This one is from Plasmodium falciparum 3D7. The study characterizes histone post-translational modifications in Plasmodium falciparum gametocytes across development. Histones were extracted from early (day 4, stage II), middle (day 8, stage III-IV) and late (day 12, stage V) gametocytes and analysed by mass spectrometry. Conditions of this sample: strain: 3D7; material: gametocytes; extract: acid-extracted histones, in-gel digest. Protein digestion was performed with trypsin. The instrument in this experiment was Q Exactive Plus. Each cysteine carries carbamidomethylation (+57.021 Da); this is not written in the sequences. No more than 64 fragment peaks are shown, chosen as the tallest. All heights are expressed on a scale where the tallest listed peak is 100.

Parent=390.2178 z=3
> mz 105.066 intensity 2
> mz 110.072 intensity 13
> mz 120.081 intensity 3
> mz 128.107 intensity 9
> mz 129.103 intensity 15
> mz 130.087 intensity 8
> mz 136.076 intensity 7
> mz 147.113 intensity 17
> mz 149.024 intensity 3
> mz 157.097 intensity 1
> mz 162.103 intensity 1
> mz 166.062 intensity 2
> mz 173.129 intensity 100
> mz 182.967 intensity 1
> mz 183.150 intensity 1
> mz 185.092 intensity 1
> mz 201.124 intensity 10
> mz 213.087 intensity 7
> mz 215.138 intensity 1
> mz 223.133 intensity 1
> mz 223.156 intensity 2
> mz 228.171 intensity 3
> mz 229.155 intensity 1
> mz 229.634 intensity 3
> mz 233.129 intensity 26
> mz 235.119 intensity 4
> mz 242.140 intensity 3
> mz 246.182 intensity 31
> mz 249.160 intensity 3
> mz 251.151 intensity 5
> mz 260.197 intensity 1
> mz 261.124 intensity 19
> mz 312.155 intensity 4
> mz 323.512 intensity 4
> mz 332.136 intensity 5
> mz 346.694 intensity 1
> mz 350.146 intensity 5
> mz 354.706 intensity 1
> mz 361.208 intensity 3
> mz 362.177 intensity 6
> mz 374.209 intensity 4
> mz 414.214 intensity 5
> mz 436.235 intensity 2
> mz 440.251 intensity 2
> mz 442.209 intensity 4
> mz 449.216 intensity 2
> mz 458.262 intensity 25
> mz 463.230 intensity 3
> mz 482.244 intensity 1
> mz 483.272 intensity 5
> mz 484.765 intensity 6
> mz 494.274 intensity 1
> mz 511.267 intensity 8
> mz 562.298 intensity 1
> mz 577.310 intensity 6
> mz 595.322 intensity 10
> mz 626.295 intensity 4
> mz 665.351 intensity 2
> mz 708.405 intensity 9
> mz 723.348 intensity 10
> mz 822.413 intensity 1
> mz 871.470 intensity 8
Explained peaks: 173.13 is a2, 246.18 is y2, 233.13 is internal PY-CO, 458.26 is y4, 261.12 is internal PY, 147.11 is y1, 129.10 is y1-H2O, 110.07 is Imm-H, 723.35 is internal PYIHPD, 595.32 is y5, 201.12 is b2, 708.41 is y6, 130.09 is y1-NH3, 871.47 is y7, 511.27 is internal PYIH, 213.09 is internal PD, 136.08 is Imm-Y, 577.31 is y5-H2O, 484.77 is y8++, 350.15 is internal HPD, 251.15 is internal IH, 414.21 is internal YIH, 374.21 is internal IPY, 323.51 is y8+++, 235.12 is internal HP, 312.16 is internal PDV, 228.17 is y2-H2O, 361.21 is y3, 229.63 is y4++, 463.23 is internal IHPD, 223.16 is internal IH-CO, 449.22 is internal HPDV, 436.24 is y7++, 440.25 is y4-H2O, 185.09 is internal PD-CO, 229.16 is y2-NH3, 354.71 is y6++
Peptide matches:
- SIPYIHPDVK (confident)
Molecular formula: C55H85N13O15; Monoisotopic mass: 1167.6288 Da; Mass error: +2.4 ppm; Intensity explained: 86%; Backbone bonds with an ion: 8 of 9; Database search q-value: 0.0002; Taxon: Plasmodium falciparum; Measured neutral mass: 1167.632 Da